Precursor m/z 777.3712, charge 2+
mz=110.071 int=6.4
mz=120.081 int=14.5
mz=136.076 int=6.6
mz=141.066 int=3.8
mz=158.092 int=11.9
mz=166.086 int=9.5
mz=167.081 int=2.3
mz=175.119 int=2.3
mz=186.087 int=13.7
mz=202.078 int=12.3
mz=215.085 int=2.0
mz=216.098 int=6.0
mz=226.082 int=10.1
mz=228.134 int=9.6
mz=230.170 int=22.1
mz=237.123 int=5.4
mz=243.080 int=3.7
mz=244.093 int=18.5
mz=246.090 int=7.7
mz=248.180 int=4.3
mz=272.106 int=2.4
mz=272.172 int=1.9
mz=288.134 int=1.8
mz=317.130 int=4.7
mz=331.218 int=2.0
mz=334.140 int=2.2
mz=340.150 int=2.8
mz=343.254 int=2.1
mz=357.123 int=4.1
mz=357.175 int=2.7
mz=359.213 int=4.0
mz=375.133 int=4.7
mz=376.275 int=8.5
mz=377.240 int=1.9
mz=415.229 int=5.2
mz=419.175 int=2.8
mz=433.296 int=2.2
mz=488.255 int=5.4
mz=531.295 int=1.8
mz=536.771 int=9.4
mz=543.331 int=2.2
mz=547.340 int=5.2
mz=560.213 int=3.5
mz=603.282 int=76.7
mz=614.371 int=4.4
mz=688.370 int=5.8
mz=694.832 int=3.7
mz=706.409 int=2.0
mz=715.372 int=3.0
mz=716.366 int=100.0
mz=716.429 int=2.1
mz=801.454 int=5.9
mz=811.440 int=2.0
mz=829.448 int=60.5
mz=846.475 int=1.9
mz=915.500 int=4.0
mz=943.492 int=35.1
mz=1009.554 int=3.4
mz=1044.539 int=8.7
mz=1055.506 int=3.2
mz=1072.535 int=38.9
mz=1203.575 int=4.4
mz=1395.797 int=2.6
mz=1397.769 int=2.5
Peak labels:
166.086  y1
237.123  y2
359.213  b1
488.255  b2
603.282  b3
716.366  b4
829.448  b5
943.492  b6
1072.535  b7
1203.575  b8
334.140  y3-NH3
811.440  b5-H2O
1055.506  b7-NH3
331.218  a1
688.370  a4
801.454  a5
915.500  a6
1044.539  a7
158.092  NA-CO internal
186.087  NA internal
216.098  NE-CO internal
226.082  NE-H2O internal
228.134  IN internal
244.093  NE internal
246.090  MN internal
317.130  MNA internal
357.123  NEM-H2O internal
357.175  INE internal
375.133  NEM internal
120.081  imm(F)
230.170  cleaved tag
First choice: (+229.16)-EEDIINEMNAF
Match confidence: 99%
Molecular formula: C64[13C]4H105N14[15N]O24S
Matched intensity: 80%
Cleavages seen: 10 of 10
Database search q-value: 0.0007
Precursor neutral mass: 1552.728 Da
Stretches of unproven order: none

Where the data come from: Sample from Chryseobacterium sp. P567. Conditions of this sample: strain: WX1; material: cells; time: 24 h; medium: doxycycline degradation medium. Digested with trypsin. Tandem mass spectra were obtained on Orbitrap Exploris 480 by means of HCD fragmentation.